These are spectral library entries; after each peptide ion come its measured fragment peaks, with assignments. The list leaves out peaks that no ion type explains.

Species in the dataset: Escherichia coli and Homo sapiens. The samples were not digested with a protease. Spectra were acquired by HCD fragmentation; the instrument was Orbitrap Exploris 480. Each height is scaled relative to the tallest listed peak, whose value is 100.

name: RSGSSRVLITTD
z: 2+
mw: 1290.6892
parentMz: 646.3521
peaks:
  - mz: 203.102
    intensity: 8
    ion: "internal TT"
  - mz: 235.092
    intensity: 11
    ion: "y2"
  - mz: 316.165
    intensity: 6
    ion: "b6^2"
  - mz: 336.140
    intensity: 7
    ion: "y3"
  - mz: 413.732
    intensity: 5
    ion: "b8-NH3^2"
  - mz: 422.245
    intensity: 6
    ion: "b8^2"
  - mz: 478.788
    intensity: 10
    ion: "b9^2"
  - mz: 529.307
    intensity: 6
    ion: "b10^2"
  - mz: 570.828
    intensity: 6
    ion: "b11-H2O^2"
  - mz: 579.833
    intensity: 30
    ion: "b11^2"
  - mz: 614.309
    intensity: 5
    ion: "b6-NH3"
  - mz: 631.339
    intensity: 10
    ion: "b6"
  - mz: 637.347
    intensity: 41
    ion: "prec-H2O^2"
  - mz: 637.841
    intensity: 100
    ion: "prec-NH3^2"
  - mz: 713.370
    intensity: 13
    ion: "b7-NH3"
  - mz: 826.454
    intensity: 19
    ion: "b8-NH3"
  - mz: 939.537
    intensity: 18
    ion: "b9-NH3"
  - mz: 1040.586
    intensity: 8
    ion: "b10-NH3"
  - mz: 1048.551
    intensity: 6
    ion: "y10"
  - mz: 1135.594
    intensity: 21
    ion: "y11"
Confidence in the match: firm

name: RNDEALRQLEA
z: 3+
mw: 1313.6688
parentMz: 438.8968
peaks:
  - mz: 201.087
    intensity: 34
    ion: "y2-H2O"
  - mz: 386.178
    intensity: 30
    ion: "b3"
  - mz: 428.224
    intensity: 44
    ion: "b7^2"
  - mz: 433.219
    intensity: 10
    ion: "prec-NH3^3"
  - mz: 483.743
    intensity: 9
    ion: "b8-NH3^2"
  - mz: 492.255
    intensity: 100
    ion: "b8^2"
  - mz: 515.216
    intensity: 28
    ion: "b4"
  - mz: 540.286
    intensity: 7
    ion: "b9-NH3^2"
  - mz: 548.797
    intensity: 69
    ion: "b9^2"
  - mz: 586.256
    intensity: 22
    ion: "b5"
  - mz: 599.321
    intensity: 63
    ion: "y5-NH3"
  - mz: 604.806
    intensity: 8
    ion: "b10-NH3^2"
  - mz: 613.317
    intensity: 86
    ion: "b10^2"
  - mz: 616.339
    intensity: 9
    ion: "y5"
  - mz: 711.416
    intensity: 11
    ion: "y6-H2O"
  - mz: 729.431
    intensity: 9
    ion: "y6"
Confidence in the match: firm

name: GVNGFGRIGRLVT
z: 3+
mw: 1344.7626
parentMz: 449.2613
peaks:
  - mz: 120.065
    intensity: 3
    ion: "y1"
  - mz: 120.081
    intensity: 13
    ion: "imm. F"
  - mz: 129.102
    intensity: 84
    ion: "a2"
  - mz: 157.097
    intensity: 13
    ion: "b2"
  - mz: 172.072
    intensity: 3
    ion: "internal NG"
  - mz: 201.123
    intensity: 2
    ion: "y2-H2O"
  - mz: 384.234
    intensity: 2
    ion: "internal GRIG"
  - mz: 429.735
    intensity: 3
    ion: "b9^2"
  - mz: 436.278
    intensity: 6
    ion: "y8^2"
  - mz: 509.811
    intensity: 4
    ion: "y9^2"
  - mz: 538.323
    intensity: 24
    ion: "y10^2"
  - mz: 586.339
    intensity: 5
    ion: "y11-H2O^2"
  - mz: 586.831
    intensity: 21
    ion: "y11-NH3^2"
  - mz: 595.344
    intensity: 100
    ion: "y11^2"
  - mz: 658.427
    intensity: 3
    ion: "y6"
  - mz: 854.524
    intensity: 5
    ion: "y8-NH3"
Confidence in the match: firm